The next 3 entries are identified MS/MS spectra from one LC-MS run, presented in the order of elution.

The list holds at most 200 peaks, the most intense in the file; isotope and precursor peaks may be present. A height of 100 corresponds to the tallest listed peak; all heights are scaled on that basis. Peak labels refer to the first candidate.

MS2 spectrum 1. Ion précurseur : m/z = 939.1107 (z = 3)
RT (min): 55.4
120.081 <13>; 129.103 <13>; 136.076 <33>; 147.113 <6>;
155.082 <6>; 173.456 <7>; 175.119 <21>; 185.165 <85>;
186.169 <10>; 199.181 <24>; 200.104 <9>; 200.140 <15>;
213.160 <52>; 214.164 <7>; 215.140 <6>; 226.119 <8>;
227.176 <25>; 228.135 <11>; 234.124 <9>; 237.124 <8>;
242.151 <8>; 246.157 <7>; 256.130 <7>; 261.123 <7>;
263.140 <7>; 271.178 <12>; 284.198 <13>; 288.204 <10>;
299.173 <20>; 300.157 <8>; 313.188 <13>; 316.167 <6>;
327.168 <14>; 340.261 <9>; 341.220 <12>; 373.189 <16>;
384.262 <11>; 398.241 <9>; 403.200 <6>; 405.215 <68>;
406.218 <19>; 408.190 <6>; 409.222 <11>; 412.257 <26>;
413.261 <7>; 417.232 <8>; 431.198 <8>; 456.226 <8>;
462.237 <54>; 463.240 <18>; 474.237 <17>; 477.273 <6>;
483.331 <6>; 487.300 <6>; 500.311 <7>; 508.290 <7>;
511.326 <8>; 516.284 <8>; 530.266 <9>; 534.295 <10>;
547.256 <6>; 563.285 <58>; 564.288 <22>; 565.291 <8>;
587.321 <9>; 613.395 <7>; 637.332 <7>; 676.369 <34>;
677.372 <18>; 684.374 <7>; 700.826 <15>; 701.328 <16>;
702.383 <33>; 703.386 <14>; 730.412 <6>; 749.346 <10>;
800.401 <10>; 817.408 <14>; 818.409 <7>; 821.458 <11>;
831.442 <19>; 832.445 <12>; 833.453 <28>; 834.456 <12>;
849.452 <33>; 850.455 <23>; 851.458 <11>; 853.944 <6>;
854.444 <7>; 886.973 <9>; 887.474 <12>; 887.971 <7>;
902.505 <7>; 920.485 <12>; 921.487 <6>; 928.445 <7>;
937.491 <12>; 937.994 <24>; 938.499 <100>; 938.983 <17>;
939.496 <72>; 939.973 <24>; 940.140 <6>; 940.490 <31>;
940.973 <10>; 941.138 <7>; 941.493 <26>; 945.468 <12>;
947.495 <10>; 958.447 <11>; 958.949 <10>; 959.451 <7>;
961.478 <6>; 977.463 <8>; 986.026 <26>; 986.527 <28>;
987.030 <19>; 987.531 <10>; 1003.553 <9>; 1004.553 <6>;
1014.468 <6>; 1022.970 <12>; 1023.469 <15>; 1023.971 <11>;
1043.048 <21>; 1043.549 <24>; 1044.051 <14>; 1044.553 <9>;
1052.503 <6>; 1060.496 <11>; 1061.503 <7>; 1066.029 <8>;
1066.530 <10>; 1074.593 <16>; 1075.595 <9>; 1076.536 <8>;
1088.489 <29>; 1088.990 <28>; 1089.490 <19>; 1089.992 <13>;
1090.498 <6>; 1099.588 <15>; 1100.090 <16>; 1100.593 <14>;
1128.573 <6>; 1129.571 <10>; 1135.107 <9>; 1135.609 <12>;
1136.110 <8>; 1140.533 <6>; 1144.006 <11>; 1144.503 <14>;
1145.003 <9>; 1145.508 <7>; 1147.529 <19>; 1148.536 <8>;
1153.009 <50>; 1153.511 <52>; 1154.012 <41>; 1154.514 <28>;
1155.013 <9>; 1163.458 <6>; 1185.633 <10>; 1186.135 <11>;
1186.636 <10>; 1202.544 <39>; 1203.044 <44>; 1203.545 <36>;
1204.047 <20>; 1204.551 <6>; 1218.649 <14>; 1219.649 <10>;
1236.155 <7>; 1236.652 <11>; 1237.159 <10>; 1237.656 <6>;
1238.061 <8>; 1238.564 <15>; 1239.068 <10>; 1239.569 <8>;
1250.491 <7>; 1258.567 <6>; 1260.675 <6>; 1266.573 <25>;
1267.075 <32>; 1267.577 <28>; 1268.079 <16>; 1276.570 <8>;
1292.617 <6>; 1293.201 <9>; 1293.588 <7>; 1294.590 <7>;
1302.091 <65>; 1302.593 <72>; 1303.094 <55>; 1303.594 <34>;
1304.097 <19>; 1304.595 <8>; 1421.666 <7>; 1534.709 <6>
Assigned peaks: 175.12: y1 +R | 246.16: y2 +A | 409.22: y3 +Y | 508.29: y4 +V | 637.33: y5 +E | 833.45: y7 +PV | 417.23: y7(2+) | 947.50: y8 +N | 1076.54: y9 +E | 1292.62: y11 +SE | 1421.67: y12 +E | 958.45: y17(2+) | 1022.97: y18(2+) +E | 1088.49: y19(2+) +M | 1153.01: y20(2+) +E | 1202.54: y21(2+) +V | 1238.06: y22(2+) +A | 1266.57: y23(2+) +G | 1302.09: y24(2+) +A | 213.16: b2 +LV | 284.20: b3 +A | 341.22: b4 +G | 412.26: b5 +A | 511.33: b6 +V | 1144.01: y20-H2O(2+) | 1293.59: y24-NH3(2+) | 185.17: a2 | 384.26: a5 | 483.33: a6 | 200.10: internal AGA | 228.14: internal VAG | 299.17: internal VAGA | 300.16: internal AVE | 431.20: internal AVEM | 136.08: imm. Y | 186.17: a2 isotope | 214.16: b2 isotope | 413.26: b5 isotope | 834.46: y7 isotope | 958.95: y17(2+) isotope | 959.45: y17(2+) 2nd isotope | 1023.47: y18(2+) isotope | 1023.97: y18(2+) 2nd isotope | 1088.99: y19(2+) isotope | 1089.49: y19(2+) 2nd isotope | 1089.99: y19(2+) 3rd isotope | 1144.50: y20-H2O(2+) isotope | 1145.00: y20-H2O(2+) 2nd isotope | 1145.51: y20-H2O(2+) 3rd isotope | 1153.51: y20(2+) isotope | 1154.01: y20(2+) 2nd isotope | 1154.51: y20(2+) 3rd isotope | 1203.04: y21(2+) isotope | 1203.55: y21(2+) 2nd isotope | 1204.05: y21(2+) 3rd isotope | 1238.56: y22(2+) isotope | 1239.07: y22(2+) 2nd isotope | 1239.57: y22(2+) 3rd isotope | 1267.08: y23(2+) isotope | 1267.58: y23(2+) 2nd isotope | 1268.08: y23(2+) 3rd isotope | 1302.59: y24(2+) isotope | 1303.09: y24(2+) 2nd isotope | 1303.59: y24(2+) 3rd isotope
Suggested sequence: LVAGAVEMENTAAHESEENPVEVYAR, probability 0.99
Theoretical neutral mass: 2814.3130 Da
Mass error: -1.0 ppm
Intensity explained: 42%
Neutral mass: 2814.310 Da

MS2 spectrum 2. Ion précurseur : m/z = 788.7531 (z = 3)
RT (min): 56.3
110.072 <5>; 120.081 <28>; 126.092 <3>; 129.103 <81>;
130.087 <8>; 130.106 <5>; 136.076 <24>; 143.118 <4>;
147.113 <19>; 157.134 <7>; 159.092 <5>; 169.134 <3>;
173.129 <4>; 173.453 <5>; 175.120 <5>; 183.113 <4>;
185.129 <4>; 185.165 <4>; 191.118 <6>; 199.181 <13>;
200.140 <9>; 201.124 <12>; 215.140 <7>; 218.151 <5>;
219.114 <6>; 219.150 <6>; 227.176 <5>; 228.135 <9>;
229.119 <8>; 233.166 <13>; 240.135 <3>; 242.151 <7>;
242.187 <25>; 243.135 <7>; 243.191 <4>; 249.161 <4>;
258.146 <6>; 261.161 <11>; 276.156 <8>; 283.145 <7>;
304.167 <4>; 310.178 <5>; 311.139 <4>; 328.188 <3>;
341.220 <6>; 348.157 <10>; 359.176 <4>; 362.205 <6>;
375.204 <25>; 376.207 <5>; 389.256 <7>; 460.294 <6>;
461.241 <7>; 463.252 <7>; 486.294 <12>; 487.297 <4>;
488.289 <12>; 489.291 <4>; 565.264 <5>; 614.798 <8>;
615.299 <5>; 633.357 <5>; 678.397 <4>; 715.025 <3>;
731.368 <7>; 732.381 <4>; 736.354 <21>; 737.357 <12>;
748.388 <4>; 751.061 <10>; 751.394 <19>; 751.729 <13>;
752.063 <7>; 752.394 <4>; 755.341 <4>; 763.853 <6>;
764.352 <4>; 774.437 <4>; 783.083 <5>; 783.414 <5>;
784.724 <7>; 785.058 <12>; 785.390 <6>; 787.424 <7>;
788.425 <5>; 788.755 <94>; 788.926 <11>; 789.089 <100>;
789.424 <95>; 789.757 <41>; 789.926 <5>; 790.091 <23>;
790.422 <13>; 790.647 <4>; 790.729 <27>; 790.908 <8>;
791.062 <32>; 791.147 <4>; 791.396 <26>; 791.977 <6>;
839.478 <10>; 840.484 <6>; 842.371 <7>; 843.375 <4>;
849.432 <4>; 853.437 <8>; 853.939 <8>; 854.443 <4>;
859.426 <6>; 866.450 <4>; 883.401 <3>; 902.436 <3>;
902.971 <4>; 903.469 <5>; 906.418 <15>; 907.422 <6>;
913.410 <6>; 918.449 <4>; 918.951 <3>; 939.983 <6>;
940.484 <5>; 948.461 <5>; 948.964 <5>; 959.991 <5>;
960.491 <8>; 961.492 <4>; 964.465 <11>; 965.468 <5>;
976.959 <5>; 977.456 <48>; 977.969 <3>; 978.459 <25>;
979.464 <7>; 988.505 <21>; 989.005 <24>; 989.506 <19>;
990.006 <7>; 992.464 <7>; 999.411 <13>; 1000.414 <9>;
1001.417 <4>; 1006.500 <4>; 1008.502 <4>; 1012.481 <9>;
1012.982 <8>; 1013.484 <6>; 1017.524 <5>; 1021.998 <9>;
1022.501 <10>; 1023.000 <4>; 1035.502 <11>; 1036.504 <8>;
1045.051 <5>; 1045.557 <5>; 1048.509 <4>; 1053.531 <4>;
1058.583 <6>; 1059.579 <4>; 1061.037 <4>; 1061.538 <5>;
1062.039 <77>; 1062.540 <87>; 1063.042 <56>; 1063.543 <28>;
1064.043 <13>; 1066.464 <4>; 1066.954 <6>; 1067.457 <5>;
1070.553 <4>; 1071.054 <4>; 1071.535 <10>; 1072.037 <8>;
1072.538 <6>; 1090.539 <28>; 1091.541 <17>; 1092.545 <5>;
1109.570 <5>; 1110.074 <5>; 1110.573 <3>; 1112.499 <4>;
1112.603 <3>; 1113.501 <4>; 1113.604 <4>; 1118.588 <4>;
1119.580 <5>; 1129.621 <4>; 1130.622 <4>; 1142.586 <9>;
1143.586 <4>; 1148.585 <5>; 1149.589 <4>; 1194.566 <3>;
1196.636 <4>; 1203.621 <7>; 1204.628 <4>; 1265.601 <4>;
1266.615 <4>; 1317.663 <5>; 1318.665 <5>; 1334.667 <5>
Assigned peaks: 147.11: y1 +K | 276.16: y2 +E | 486.29: y4 +PL | 633.36: y5 +F | 1148.59: y9 | 853.44: y14(2+) | 902.97: y15(2+) +V | 959.99: y16(2+) +N | 1062.04: y18(2+) +FG | 751.06: y19(3+) +K | 242.19: b2 +LK | 389.26: b3 +F | 866.45: b15(2+) | 939.98: b16(2+) +F | 988.51: b17(2+) +P | 1045.05: b18(2+) +L | 1109.57: b19(2+) +E | 129.10: y1-H2O | 130.09: y1-NH3 | 258.15: y2-H2O | 1053.53: y18-NH3(2+) | 783.08: prec-NH3(3+) | 788.76: prec(3+) | 120.08: imm. F | 130.11: y1-H2O isotope | 243.19: b2 isotope | 487.30: y4 isotope | 751.39: y19(3+) isotope | 751.73: y19(3+) 2nd isotope | 752.06: y19(3+) 3rd isotope | 783.41: prec-NH3(3+) isotope | 789.09: prec(3+) isotope | 789.42: prec(3+) 2nd isotope | 789.76: prec(3+) 3rd isotope | 853.94: y14(2+) isotope | 854.44: y14(2+) 2nd isotope | 903.47: y15(2+) isotope | 940.48: b16(2+) isotope | 960.49: y16(2+) isotope | 989.01: b17(2+) isotope | 989.51: b17(2+) 2nd isotope | 990.01: b17(2+) 3rd isotope | 1045.56: b18(2+) isotope | 1062.54: y18(2+) isotope | 1063.04: y18(2+) 2nd isotope | 1063.54: y18(2+) 3rd isotope | 1110.07: b19(2+) isotope | 1110.57: b19(2+) 2nd isotope | 1149.59: y9 isotope
Suggested sequence: LKFGNVEETVVTREEFPLEK, probability 0.99
Theoretical neutral mass: 2363.2373 Da
Mass error: +0.1 ppm
Intensity explained: 47%
Neutral mass: 2363.237 Da
Apparently also in the isolation window: LYGGVHVLPPYQQASGSDWYK/3 at m/z 789.06, with 310.18: y2 | 755.34: y6 | 839.48: b8 | 842.37: y7 | 913.41: y8

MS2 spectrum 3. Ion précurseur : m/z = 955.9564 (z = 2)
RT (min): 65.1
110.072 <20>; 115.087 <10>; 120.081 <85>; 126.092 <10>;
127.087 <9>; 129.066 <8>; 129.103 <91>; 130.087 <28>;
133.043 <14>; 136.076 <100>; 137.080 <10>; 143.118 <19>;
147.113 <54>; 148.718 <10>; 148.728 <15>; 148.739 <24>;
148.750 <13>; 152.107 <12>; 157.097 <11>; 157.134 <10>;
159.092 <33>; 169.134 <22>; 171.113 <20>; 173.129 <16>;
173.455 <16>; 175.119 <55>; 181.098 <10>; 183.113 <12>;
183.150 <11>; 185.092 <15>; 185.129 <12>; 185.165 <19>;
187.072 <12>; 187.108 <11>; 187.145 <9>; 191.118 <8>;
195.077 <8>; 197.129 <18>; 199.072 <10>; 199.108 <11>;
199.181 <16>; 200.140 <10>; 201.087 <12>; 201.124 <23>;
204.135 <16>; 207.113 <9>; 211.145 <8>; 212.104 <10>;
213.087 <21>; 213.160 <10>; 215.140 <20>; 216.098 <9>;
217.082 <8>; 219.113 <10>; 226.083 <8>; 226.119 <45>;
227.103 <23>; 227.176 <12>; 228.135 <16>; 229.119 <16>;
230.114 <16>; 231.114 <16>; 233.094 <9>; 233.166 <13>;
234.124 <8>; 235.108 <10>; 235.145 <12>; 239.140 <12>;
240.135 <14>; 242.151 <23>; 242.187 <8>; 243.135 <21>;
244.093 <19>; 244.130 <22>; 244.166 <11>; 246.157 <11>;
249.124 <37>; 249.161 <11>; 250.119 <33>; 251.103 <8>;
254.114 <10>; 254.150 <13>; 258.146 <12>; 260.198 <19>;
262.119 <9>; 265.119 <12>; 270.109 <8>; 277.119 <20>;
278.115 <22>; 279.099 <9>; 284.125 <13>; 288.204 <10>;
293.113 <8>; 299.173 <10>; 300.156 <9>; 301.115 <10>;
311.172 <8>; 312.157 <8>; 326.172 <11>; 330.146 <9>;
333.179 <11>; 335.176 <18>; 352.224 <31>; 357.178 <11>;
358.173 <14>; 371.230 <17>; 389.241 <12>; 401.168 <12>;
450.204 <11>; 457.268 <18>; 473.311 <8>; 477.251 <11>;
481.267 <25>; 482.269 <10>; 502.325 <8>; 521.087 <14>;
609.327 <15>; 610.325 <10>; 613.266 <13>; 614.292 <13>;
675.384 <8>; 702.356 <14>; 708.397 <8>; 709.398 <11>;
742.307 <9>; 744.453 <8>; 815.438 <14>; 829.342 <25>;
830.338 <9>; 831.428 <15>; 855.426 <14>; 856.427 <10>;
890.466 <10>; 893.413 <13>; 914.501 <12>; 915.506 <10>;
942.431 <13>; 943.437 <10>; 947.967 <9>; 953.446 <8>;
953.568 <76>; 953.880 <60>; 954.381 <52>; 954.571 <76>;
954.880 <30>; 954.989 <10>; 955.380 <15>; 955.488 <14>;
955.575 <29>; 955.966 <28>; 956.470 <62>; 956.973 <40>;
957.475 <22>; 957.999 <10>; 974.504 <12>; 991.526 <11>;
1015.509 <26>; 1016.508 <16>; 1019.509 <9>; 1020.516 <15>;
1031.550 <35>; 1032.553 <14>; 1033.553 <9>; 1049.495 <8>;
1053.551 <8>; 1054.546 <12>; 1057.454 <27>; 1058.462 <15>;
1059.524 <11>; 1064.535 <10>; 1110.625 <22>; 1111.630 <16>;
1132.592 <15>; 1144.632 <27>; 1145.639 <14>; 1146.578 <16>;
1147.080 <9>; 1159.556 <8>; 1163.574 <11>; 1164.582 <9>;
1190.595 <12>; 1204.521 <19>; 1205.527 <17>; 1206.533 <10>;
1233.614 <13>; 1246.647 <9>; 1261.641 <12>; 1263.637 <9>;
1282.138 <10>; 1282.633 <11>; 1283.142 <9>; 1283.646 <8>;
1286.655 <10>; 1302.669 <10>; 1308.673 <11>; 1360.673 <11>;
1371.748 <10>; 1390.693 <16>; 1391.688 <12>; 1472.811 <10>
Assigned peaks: 147.11: y1 +K | 260.20: y2 +L | 389.24: y3 +E | 502.33: y4 +I | 744.45: y6 +EL | 1019.51: y8 +C(+57.02)D | 1132.59: y9 +L | 1261.64: y10 +E | 1390.69: y11 +E | 244.13: b2 +DK | 358.17: b3 +N | 129.10: y1-H2O | 130.09: y1-NH3 | 242.19: y2-H2O | 371.23: y3-H2O | 226.12: b2-H2O | 227.10: b2-NH3 | 955.97: prec(2+) | 133.04: imm. C(cam) | 136.08: imm. Y | 137.08: imm. Y isotope | 956.47: prec(2+) isotope | 956.97: prec(2+) 2nd isotope | 957.48: prec(2+) 3rd isotope | 1391.69: y11 isotope
Suggested sequence: DKNYEELC(+57.02)DELIELK, probability 0.99
Theoretical neutral mass: 1909.8979 Da
Mass error: +0.2 ppm
Intensity explained: 20%
Neutral mass: 1909.898 Da

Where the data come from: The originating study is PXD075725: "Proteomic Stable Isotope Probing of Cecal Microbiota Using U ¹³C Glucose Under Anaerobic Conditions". The sample: organism: mouse cecal microbiota; treatment: 100% U-13C glucose labelling; medium: deoxygenated M9 medium with 0.3 g/L sodium thioglycolate; setting: anaerobic incubation. The digest was prepared with trypsin. Acquisition: HCD on Orbitrap Fusion Lumos.